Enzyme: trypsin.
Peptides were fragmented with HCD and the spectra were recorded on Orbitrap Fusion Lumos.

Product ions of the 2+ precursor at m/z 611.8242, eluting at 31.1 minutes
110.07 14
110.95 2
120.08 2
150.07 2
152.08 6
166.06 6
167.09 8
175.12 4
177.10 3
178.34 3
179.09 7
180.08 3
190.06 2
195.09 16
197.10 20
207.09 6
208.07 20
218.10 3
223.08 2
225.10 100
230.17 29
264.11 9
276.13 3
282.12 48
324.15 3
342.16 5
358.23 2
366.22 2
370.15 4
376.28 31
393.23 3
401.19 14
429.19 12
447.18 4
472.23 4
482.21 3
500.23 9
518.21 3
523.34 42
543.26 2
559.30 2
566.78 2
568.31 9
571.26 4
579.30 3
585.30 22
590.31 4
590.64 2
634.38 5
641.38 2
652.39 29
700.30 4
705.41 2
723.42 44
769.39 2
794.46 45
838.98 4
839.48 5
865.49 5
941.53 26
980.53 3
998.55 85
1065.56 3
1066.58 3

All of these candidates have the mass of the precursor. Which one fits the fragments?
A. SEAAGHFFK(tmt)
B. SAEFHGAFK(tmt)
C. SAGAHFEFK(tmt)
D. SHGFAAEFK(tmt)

Option D. Ion types: b and y; matched: 4 for A, 4 for B, 6 for C and 14 for D.

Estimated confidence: 99%
Fragment assignments: y1 at 376.28, y2 at 523.34, y3 at 652.39, y4 at 723.42, y5 at 794.46, y6 at 941.53, y7 at 998.55, y8^2 at 568.31, b2 at 225.10, b3 at 282.12, b4 at 429.19, b5 at 500.23, b6 at 571.26, b7 at 700.30, y3-H2O at 634.38, y4-H2O at 705.41, y7-H2O at 980.53, y8-H2O^2 at 559.30, b2-H2O at 207.09, b3-H2O at 264.11, b5-H2O at 482.21, a2 at 197.10, a4 at 401.19, a5 at 472.23, a6 at 543.26, int(HG-CO) at 167.09, int(HG) at 195.09, int(GFA) at 276.13, int(HGF) at 342.16, immonium H at 110.07, immonium F at 120.08, tag ion at 230.17